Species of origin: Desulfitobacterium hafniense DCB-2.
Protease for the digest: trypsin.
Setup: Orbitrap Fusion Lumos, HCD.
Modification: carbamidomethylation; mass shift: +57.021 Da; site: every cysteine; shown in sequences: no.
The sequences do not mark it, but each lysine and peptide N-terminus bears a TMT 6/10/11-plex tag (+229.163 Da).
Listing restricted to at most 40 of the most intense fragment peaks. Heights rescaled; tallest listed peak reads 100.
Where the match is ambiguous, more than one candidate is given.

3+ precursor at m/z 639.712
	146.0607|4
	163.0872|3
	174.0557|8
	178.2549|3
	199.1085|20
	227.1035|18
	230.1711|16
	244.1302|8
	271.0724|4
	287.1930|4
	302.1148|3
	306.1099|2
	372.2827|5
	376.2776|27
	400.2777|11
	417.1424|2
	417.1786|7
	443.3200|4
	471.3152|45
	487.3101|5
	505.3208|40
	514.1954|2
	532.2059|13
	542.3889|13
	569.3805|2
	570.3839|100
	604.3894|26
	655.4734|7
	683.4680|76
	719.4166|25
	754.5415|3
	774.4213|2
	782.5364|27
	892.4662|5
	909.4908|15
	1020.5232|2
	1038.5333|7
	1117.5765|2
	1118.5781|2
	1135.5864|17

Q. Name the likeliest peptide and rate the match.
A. GIAVIVPEW(+3.99)DVEK (prob. 90%)

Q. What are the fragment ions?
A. b4 = 570.3839; b5 = 683.4680; b3 = 471.3152; y2 = 505.3208; y1 = 376.2776; b6 = 782.5364; y3 = 604.3894; y4 = 719.4166; internal PE-CO = 199.1085; internal PE = 227.1035; y7 = 1135.5864; intact tag = 230.1711; y5 = 909.4908; a4 = 542.3889; internal PEW(+3.99)D = 532.2059; b2 = 400.2777; internal PEW(+3.99) = 417.1786; y6 = 1038.5333; a5 = 655.4734; a2 = 372.2827; y5-NH3 = 892.4662; y2-H2O = 487.3101; a3 = 443.3200; b1 = 287.1930; a6 = 754.5415; y6-H2O = 1020.5232; y7-H2O iso1 = 1118.5781; internal W(+3.99)D = 306.1099; y7-H2O = 1117.5765

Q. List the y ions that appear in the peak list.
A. y1, y2, y3, y4, y5, y6 and y7.

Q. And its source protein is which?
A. Pyruvate:ferredoxin oxidoreductase (Dhaf_0054, B8FY18), residues 678 to 690.

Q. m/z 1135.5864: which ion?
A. Peak at m/z 1135.5864, assigned y7: the last 7 residues (PEWDVEK), charge 1+.

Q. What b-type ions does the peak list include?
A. b1, b2, b3, b4, b5 and b6.